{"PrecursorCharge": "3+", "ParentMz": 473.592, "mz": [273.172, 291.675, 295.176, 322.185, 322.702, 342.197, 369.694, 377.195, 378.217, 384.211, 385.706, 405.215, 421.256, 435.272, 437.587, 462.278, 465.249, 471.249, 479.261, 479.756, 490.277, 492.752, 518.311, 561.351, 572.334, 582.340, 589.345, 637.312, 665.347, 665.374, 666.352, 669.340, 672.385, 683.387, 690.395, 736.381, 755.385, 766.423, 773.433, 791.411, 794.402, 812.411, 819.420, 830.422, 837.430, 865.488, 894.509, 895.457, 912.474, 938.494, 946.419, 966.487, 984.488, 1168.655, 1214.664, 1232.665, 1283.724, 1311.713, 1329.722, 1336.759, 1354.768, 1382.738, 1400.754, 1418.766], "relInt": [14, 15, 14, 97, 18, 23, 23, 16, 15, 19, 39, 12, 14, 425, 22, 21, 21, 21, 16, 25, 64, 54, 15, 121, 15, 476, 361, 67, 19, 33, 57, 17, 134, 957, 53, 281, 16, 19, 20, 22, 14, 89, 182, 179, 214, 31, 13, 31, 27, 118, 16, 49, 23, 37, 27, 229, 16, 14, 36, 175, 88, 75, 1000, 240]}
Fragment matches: y2 = 322.185; y3 = 435.272; y4 = 582.340; y4^2+ = 291.675; y5 = 683.387; y5^2+ = 342.197; y6 = 830.422; y7^2+ = 465.249; b4 = 377.195; b5 = 490.277; b6 = 589.345; b6^2+ = 295.176; b7 = 736.381; b8 = 837.430; b9 = 984.488; b9^2+ = 492.752; y5-H2O = 665.374; y6-CH4SO = 766.423; y6-H2O = 812.411; y7-CH4SO = 865.488; y10-H2O = 1232.665; y11-CH4SO = 1283.724; y11-H2O = 1329.722; b7-CH4SO = 672.385; b8-CH4SO = 773.433; b8-H2O = 819.420; b9-H2O = 966.487; a6 = 561.351; p = 1418.766; internal HALV = 421.256; internal PHALV = 518.311; internal PHALVM[Oxidation] = 665.347
Possible sequences:
1. APHALVM[Oxidation]TFLFR	99%
Formula: C67H103N17O15S; Calculated mass: 1417.7540 Da; Explained intensity: 68%; Cleavages seen: 7 of 11; Protein match: Peroxisomal membrane protein 4 (Pxmp4, Q9JJW0); Residues: 45-56; Organism: Mus musculus; Neutral mass: 1417.754 Da

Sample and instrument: The material is from Mus musculus. Sample details: material: kidney. Proteins were cut into peptides with trypsin. Data acquired on timsTOF Pro. Fragment m/z values are singly charged equivalents where a charge could be assigned, and as recorded otherwise.